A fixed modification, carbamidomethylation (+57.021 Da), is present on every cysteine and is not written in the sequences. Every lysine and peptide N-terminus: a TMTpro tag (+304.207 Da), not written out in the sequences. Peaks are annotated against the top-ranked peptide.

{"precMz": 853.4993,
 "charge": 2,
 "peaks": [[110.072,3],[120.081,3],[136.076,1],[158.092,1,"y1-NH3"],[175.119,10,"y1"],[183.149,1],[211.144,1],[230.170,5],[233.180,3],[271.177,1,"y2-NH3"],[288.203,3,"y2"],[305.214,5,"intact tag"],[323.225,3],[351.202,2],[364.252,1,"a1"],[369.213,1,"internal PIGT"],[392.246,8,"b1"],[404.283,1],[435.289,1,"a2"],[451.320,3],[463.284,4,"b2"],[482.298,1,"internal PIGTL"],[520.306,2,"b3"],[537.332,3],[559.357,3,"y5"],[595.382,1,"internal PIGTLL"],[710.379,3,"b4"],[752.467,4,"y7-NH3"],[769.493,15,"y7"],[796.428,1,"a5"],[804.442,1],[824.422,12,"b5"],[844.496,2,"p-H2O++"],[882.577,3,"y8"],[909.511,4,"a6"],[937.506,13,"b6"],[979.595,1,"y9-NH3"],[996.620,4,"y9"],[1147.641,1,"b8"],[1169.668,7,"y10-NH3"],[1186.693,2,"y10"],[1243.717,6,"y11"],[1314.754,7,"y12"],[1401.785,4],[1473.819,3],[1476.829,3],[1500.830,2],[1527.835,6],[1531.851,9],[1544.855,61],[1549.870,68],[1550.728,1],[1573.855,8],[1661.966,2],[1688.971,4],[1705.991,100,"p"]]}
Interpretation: SAGW(kyn)NIPIGTLLR
Conf.: 0.90
Mods: oxidation to kynurenine on W4
Formula: C71[13C]7H129N19[15N]2O21
Monoisotopic mass: 1704.9847 Da
Mass error: -0.4 ppm
Bond coverage: 9 of 12
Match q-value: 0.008
Order not fixed by the main ion series: P7-I8, G9-L11

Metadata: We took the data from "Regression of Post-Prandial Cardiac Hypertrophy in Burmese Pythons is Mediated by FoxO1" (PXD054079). The sample under study is from Python bivittatus. Recorded for this sample: material: heart ventricle tissue; mixed: pooled feeding timepoints (TMT multiplex). Peptides were generated by digestion with trypsin. Mass spectrometer: Q Exactive HF-X. Processing: isotope clusters collapsed and converted to charge 1; other peaks left as measured.